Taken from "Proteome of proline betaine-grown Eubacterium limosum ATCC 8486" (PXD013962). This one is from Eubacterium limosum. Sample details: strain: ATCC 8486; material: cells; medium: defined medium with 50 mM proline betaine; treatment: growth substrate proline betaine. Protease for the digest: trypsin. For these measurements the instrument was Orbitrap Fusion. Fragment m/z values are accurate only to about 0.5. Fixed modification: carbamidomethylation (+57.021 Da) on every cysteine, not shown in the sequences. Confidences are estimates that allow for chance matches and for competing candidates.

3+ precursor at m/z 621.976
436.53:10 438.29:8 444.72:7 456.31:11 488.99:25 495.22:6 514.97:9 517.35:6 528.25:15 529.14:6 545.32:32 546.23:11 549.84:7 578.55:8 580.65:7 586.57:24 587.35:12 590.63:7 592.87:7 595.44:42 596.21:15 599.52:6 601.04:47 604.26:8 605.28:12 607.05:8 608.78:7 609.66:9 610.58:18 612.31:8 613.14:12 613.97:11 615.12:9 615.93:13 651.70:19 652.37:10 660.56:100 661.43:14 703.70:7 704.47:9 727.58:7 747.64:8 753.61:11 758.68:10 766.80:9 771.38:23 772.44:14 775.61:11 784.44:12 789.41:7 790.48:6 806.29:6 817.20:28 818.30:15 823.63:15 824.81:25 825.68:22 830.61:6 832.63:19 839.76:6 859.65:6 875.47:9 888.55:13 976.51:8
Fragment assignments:
704.47,y6
875.47,y8 +GN
438.29,y8^2+
976.51,y9 +T
488.99,y9^2+
660.56,y12^2+ +PFV
832.63,y15^2+ +MNV
545.32,b5
789.41,b7 +PF
888.55,b8 +V
859.65,b16^2+
528.25,b5-17
771.38,b7-18
766.80,y14^2+ or b14^2+
529.14,b5-17 isotope
546.23,b5 isotope
772.44,b7-18 isotope
Candidates: {"SLMNVPFVTGNEELDAK": "99%"}
Elemental formula: C81H130N20O28S
Bond coverage: 7 of 16
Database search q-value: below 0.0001
Protein: Phosphoserine aminotransferase (serC, A0AAC9W1M2)
Protein positions: 296-312
Species: Eubacterium limosum
Measured neutral mass: 1862.906 Da
Stretches of unproven order: S1-L2, M3-V5, P6-F7, G10-N11, E12-A16